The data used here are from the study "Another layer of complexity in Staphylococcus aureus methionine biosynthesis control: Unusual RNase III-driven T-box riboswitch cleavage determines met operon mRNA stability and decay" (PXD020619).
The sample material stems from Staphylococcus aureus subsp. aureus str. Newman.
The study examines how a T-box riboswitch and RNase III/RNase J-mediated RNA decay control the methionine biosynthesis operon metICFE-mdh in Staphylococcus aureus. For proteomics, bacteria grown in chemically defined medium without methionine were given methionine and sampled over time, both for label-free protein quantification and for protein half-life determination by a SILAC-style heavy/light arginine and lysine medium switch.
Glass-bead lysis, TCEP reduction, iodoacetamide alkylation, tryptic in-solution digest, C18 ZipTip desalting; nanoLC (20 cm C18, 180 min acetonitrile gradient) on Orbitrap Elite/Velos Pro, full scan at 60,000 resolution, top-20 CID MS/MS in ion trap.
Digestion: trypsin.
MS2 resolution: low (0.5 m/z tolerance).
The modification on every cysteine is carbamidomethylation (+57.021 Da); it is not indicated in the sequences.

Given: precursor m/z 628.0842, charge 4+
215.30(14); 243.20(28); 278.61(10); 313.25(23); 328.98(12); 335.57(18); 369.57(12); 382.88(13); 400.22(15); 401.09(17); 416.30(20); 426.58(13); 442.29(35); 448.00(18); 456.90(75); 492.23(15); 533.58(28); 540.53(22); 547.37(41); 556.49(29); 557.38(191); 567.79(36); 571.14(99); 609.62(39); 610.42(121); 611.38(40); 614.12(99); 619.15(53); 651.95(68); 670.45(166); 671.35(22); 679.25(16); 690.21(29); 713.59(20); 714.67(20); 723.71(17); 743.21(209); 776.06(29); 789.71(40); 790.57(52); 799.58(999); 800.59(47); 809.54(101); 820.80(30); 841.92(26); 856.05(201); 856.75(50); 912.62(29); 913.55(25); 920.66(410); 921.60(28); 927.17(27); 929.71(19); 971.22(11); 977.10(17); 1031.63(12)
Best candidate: IELR[Label:13C(6)15N(4)]GDDPK[Label:13C(6)15N(2)]VVDEILELDEQR[Label:13C(6)15N(4)]
How sure: 99%
Lower-ranked matches: none
Molecular formula: C88[13C]18H177N19[15N]10O39
Intensity explained: 71%
Bond coverage: 9 of 20
Labelled peaks:
799.58	y6 or b14²⁺
920.66	b16²⁺
743.21	b13²⁺
856.05	b15²⁺
557.38	y4
670.45	y5
809.54	b7
614.12	b16³⁺
571.14	b15³⁺ or b10²⁺
456.90	y7²⁺
790.57	b14-H2O²⁺
442.29	y3
912.62	y7
243.20	b2
313.25	y2
671.35	y5+i